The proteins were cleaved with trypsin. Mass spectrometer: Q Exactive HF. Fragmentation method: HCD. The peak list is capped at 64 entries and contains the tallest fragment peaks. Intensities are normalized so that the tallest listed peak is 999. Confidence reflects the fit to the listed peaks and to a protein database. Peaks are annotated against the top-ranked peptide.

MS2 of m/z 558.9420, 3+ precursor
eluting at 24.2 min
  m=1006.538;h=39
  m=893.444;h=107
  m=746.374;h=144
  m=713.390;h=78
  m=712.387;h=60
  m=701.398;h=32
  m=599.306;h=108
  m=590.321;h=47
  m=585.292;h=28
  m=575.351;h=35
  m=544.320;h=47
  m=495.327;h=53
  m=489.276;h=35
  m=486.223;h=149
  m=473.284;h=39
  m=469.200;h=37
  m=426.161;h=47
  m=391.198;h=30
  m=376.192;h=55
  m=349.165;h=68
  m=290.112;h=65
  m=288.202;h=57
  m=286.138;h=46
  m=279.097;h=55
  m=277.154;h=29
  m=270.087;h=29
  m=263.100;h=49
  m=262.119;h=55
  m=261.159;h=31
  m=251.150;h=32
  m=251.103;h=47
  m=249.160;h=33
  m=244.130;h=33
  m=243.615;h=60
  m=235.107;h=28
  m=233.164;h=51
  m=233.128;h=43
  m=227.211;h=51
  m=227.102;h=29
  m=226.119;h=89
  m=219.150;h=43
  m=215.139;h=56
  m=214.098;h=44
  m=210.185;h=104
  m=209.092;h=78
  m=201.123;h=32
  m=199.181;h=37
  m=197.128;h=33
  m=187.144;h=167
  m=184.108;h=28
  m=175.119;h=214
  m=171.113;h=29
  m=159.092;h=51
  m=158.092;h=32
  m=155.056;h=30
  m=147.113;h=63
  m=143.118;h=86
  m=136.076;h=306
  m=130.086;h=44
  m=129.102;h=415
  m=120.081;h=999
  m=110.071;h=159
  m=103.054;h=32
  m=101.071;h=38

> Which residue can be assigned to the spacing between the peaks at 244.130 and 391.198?
Difference 147.068, in line with phenylalanine (F) (residue mass 147.068).

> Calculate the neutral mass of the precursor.
1673.804 Da, where the mass equals 3 times (m/z − 1.00728).

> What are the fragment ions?
120.08 is immonium F, 136.08 is immonium Y, 175.12 is y(1), 110.07 is immonium H, 486.22 is y(3), 746.37 is y(5), 599.31 is y(4), 893.44 is y(6), 226.12 is b(2)-H2O, 349.17 is y(2), 243.62 is y(3)++, 279.10 is int. DY, 233.16 is int. LF-CO, 263.10 is int. FD, 251.10 is int. DY-CO, 1006.54 is y(7), 469.20 is y(3)-NH3, 249.16 is int. YL-CO, 244.13 is b(2), 251.15 is int. IH, 158.09 is y(1)-NH3, 261.16 is int. LF, 391.20 is b(3), 277.15 is int. YL, 227.10 is b(2)-NH3, 585.29 is y(8)++, 235.11 is int. FD-CO

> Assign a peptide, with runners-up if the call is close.
DKFDYLFFIHC(pam)R
Estimated probability: 0.90

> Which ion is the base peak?
The peak at m/z 120.081 is assigned to immonium F, which represents the immonium ion of phenylalanine.

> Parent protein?
NACHT, LRR and PYD domains-containing protein 3 (Nlrp3, Q8R4B8), residues 247 to 258.

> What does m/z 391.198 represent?
The peak at m/z 391.198 is the ion b(3), which here means the first 3 residues (DKF), charge 1+.

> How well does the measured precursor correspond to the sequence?
Theoretical m/z 558.9414; mass error +1.0 ppm.